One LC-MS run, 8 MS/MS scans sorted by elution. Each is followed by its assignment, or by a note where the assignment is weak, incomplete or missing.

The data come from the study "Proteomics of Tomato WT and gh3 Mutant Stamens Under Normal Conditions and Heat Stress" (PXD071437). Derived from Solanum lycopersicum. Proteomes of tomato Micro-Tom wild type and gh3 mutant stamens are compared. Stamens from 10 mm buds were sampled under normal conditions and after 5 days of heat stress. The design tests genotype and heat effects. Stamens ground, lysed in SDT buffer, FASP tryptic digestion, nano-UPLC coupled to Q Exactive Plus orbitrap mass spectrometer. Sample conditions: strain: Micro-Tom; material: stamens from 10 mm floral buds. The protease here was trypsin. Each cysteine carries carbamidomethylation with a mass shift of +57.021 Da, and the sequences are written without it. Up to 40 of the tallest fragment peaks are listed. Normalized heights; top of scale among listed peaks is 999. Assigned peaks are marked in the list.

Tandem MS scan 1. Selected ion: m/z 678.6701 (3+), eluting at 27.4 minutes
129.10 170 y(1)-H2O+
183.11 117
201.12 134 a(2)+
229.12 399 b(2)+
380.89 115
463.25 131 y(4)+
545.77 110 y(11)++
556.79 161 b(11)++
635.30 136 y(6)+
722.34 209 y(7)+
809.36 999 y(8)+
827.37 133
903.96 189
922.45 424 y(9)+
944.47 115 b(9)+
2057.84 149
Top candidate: LDAGSKKDEPAISSGDTQSK
P(correct): 90%
Mass error: -1.4 ppm | Explained intensity: 81% | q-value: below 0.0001 | Organism: Solanum lycopersicum

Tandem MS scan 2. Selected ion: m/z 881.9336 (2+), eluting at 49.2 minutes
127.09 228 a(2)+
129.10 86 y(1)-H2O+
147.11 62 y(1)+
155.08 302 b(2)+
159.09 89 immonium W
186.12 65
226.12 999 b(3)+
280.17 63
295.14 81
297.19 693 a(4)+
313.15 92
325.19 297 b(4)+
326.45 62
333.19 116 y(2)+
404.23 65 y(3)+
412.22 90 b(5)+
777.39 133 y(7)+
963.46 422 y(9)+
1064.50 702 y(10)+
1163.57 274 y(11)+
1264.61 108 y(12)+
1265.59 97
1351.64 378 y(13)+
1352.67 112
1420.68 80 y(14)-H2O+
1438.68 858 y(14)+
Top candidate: GPAVSSTVTGEGNTTAWK
P(correct): 99%
Mass error: -0.4 ppm | Explained intensity: 91% | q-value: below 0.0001

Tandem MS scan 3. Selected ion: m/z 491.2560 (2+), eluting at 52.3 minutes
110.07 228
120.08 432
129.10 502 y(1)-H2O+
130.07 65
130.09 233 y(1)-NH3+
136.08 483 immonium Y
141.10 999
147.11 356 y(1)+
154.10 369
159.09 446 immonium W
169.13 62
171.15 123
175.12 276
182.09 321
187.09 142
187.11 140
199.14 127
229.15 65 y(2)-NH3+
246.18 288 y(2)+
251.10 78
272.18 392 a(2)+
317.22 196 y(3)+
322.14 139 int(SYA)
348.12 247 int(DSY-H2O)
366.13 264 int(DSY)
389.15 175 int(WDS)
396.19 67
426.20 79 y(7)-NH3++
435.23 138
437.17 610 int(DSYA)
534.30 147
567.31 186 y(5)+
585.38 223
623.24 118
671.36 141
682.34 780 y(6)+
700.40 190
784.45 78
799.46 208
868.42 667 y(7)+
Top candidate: IWDSYAVK
P(correct): 99%
Mass error: +0.7 ppm | Explained intensity: 57% | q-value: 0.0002 | Organism: Solanum lycopersicum

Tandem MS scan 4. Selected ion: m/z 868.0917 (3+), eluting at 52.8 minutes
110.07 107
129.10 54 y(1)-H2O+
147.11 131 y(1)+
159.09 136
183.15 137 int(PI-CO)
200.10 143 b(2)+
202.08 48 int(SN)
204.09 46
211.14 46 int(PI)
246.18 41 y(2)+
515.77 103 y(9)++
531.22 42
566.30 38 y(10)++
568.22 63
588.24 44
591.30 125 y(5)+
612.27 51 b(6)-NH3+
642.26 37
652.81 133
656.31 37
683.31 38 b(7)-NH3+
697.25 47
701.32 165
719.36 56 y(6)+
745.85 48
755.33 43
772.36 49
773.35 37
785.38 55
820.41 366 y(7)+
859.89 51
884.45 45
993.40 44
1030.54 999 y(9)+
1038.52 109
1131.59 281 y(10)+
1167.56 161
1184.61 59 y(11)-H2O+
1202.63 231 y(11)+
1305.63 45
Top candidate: AQSNEVALGGSSNNAATPITQSEEVK
P(correct): 90%
Mass error: +0.6 ppm | Explained intensity: 66% | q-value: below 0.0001 | Organism: Solanum lycopersicum

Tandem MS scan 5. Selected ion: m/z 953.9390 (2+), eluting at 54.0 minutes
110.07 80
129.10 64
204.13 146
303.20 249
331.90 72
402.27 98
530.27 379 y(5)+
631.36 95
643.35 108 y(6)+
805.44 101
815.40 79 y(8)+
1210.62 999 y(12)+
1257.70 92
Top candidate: SM(ox)SEM(ox)VPGLQGDIPSNGR
P(correct): 60%
Runners-up: none of these, probability 40%

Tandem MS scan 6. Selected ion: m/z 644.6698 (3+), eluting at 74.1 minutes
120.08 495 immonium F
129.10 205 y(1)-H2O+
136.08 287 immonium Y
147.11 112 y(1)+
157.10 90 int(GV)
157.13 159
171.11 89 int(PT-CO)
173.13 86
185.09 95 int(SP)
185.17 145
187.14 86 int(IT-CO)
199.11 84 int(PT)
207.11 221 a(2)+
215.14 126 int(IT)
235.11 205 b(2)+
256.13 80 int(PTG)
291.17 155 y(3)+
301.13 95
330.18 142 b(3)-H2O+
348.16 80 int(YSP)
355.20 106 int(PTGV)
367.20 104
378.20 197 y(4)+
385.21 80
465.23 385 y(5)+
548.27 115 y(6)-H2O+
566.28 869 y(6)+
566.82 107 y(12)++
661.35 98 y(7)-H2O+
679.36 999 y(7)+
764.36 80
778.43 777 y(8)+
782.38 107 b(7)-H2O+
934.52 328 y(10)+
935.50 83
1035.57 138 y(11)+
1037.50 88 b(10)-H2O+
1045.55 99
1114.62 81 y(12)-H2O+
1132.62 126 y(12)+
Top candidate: FSITTYSPTGVVITSSGSK
P(correct): 99%
Mass error: -0.6 ppm | Explained intensity: 88% | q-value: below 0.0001 | Organism: Solanum lycopersicum

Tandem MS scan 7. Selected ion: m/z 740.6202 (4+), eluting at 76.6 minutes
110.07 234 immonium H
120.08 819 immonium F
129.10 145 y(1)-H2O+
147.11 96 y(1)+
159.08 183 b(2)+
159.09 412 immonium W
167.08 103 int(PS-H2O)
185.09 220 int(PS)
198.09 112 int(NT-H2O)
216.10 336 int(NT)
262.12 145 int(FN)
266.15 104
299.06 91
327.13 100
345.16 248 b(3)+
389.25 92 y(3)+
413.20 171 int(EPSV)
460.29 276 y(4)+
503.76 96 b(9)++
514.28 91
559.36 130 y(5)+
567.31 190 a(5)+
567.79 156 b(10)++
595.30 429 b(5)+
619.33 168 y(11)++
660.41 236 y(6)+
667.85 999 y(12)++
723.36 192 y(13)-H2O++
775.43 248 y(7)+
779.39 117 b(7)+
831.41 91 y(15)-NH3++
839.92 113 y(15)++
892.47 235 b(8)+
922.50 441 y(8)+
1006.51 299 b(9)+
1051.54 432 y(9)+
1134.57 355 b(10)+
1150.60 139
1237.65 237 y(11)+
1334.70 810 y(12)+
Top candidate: TGWLHPSINQFNTEPSVEFDTVANKK
P(correct): 99%
Mass error: +0.2 ppm | Explained intensity: 95% | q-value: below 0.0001 | Organism: Solanum lycopersicum

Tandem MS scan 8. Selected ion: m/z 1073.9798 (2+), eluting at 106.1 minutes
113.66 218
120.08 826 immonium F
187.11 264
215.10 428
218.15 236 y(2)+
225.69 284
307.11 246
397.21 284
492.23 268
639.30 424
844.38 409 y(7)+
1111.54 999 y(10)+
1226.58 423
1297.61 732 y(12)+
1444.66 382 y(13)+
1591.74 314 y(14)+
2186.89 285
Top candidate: GM(ox)FGFFFADGPIYNFSDAK
P(correct): 90%
Mass error: -2.6 ppm | Explained intensity: 56% | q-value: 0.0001